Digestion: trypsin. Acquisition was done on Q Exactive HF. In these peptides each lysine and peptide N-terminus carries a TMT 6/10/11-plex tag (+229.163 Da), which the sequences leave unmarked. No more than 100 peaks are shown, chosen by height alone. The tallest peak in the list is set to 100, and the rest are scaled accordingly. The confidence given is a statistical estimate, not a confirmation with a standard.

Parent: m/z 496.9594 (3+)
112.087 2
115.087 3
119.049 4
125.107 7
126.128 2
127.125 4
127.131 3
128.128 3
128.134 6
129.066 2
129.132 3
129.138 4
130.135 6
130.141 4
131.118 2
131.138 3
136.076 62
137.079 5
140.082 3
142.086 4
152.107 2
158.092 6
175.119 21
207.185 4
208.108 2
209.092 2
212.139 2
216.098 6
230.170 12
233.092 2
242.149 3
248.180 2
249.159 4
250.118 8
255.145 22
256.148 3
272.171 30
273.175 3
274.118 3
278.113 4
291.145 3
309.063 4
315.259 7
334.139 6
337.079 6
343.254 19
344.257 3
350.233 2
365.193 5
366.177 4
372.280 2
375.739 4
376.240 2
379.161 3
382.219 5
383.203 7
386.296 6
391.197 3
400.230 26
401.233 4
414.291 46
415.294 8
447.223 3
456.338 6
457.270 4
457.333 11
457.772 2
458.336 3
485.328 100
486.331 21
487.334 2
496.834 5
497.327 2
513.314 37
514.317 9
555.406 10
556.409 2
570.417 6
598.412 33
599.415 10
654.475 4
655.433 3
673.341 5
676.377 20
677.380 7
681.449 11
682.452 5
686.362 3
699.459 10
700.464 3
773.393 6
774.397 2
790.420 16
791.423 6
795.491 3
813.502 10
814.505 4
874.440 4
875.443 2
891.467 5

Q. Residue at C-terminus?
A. It is arginine (R).

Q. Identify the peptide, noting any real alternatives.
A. {"LAALTNYLQPR": "99%"}

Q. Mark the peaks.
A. 485.328 b3; 136.076 imm Y; 414.291 b2; 513.314 y4; 598.412 b4; 272.171 y2; 400.230 y3; 255.145 y2-NH3; 175.119 y1; 486.331 b3 M+1; 676.377 y5; 343.254 b1; 790.420 y6; 230.170 cleaved tag; 457.333 a3; 681.449 b5-H2O; 699.459 b5; 813.502 b6; 599.415 b4 M+1; 514.317 y4 M+1; 415.294 b2 M+1; 250.118 int(NY-CO); 383.203 y3-NH3; 315.259 a1; 677.380 y5 M+1; 791.423 y6 M+1; 216.098 int(TN); 570.417 a4; 158.092 y1-NH3; 128.134 reporter; 773.393 y6-NH3; 130.135 reporter; 386.296 a2; 382.219 y3-H2O; 891.467 y7; 682.452 b5-H2O M+1; 137.079 imm Y M+1; 401.233 y3 M+1; 874.440 y7-NH3; 814.505 b6 M+1; 127.125 reporter; 129.138 reporter; 278.113 int(NY); 130.141 reporter; 129.132 reporter; 242.149 int(LQ); 795.491 b6-H2O; 273.175 y2 M+1; 131.138 reporter; 391.197 int(NYL); 128.128 reporter; 256.148 y2-NH3 M+1; 458.336 a3 M+1; 344.257 b1 M+1; 127.131 reporter; 700.464 b5 M+1; 379.161 int(TNY); 774.397 y6-NH3 M+1; 875.443 y7-NH3 M+1; 112.087 imm R-NH3; 487.334 b3 M+2; 126.128 reporter

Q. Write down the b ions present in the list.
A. b1, b2, b3, b4, b5 and b6.

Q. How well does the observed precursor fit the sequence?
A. Theoretical m/z 496.9627; mass error -6.7 ppm.

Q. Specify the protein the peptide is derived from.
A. Transport and golgi organization 2 homolog (TANGO2, H9GZU4), residues 123 to 133.

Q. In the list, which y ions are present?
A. y1, y2, y3, y4, y5, y6 and y7.